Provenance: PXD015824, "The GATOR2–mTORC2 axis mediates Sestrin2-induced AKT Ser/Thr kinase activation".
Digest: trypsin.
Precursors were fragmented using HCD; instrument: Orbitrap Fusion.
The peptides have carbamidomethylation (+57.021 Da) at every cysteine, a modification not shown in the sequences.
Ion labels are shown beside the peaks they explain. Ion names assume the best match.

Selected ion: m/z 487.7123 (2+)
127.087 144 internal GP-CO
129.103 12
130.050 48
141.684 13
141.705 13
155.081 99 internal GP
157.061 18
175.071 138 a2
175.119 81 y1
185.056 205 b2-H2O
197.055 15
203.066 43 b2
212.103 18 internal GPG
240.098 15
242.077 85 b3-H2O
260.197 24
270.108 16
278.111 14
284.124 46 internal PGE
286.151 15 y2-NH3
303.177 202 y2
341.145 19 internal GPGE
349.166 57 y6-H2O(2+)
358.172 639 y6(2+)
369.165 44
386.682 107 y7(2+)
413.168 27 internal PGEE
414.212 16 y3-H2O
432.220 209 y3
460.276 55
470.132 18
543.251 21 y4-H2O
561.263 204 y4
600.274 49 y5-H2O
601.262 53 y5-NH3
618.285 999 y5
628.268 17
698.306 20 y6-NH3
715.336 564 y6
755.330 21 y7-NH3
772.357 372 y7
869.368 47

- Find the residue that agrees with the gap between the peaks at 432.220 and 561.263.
  The interval measures 129.043 and matches glutamate (E), residue mass 129.043.

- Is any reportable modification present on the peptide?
  No, none to report.

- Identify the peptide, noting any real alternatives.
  {"DSGPGEEQR": "confident"}

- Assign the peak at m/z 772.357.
  mz=772.357; ion=y7; description=the last 7 residues (GPGEEQR), charge 1+

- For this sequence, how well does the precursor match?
  m/z (calc) = 487.7123; error = -0.1 ppm.

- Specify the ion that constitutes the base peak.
  It is y5 at m/z 618.285: the last 5 residues (GEEQR), charge 1+.